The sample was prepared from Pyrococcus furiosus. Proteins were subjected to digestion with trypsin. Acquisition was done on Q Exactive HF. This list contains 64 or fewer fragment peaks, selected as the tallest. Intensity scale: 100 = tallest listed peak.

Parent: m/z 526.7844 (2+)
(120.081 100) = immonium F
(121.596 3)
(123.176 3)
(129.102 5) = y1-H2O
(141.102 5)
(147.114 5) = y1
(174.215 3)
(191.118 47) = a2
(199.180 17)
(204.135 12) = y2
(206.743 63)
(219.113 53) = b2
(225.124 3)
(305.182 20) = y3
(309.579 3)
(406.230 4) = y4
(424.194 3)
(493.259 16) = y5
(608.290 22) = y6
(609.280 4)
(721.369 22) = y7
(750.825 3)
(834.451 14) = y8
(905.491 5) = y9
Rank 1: FALIDSTTGK (99%)
PTMs: none; Chemical formula: C47H77N11O16; Calculated mass: 1051.5550 Da; Share of listed intensity explained: 75%; Backbone bonds with an ion: 9 of 9; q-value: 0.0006; Protein match: Uncharacterized lipoprotein PF1695 (PF1695, Q8U0A4); Protein positions: 118-127; Taxon: Pyrococcus furiosus; Observed mass: 1051.554 Da; Stretches of unproven order: none